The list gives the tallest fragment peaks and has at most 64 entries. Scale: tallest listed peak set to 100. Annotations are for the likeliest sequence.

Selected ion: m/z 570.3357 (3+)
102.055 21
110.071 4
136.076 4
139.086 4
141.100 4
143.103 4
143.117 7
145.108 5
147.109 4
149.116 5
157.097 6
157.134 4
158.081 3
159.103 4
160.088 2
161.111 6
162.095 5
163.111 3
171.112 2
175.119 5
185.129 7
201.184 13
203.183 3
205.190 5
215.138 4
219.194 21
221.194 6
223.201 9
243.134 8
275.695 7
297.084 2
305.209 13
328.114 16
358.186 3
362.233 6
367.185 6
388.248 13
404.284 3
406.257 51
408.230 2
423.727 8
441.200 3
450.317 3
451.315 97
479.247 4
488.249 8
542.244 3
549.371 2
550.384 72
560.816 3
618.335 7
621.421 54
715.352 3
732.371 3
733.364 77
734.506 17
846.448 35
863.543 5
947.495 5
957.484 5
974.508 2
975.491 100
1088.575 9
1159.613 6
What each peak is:
* 451.32 = y1 +K[+304.2054]
* 550.38 = y2 +V
* 275.70 = y2++
* 621.42 = y3 +A
* 734.51 = y4 +L
* 863.54 = y5 +E
* 406.26 = b1 +[+304.2054]-T
* 618.34 = b3 +PD
* 733.36 = b4 +D
* 846.45 = b5 +L
* 975.49 = b6 +E
* 1088.58 = b7 +L
* 1159.61 = b8 +A
* 715.35 = b4-H2O
* 957.48 = b6-H2O
* 947.50 = a6
* 143.12 = internal AV-CO
* 157.13 = internal LA-CO
* 171.11 = internal AV
* 185.13 = internal LA
* 215.14 = internal LE-CO
* 243.13 = internal LE
* 328.11 = internal PDD
* 102.06 = immonium E
* 305.21 = intact tag
Peptide: [+304.2054]-TPDDLELAVK[+304.2054] (firm, 99%)
PTMs: an iTRAQ 8-plex tag on the N-terminus and an iTRAQ 8-plex tag on K10
Molecular formula: C62[13C]14H129N17[15N]2O24
Theoretical neutral mass: 1707.9868 Da
Source protein: tRNA(Phe) (4-demethylwyosine(37)-C(7)) aminocarboxypropyltransferase (PTTT1_LOCUS16734, A0A8J9X5J2)
Protein positions: 388-397
Taxon: Phaeodactylum tricornutum
Measured neutral mass: 1707.985 Da

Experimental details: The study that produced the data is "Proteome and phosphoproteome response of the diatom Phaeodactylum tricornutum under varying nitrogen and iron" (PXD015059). The sample analysed here came from Phaeodactylum tricornutum. Sample details: material: cells. Protease used: trypsin. Mass spectrometer: LTQ Orbitrap Velos.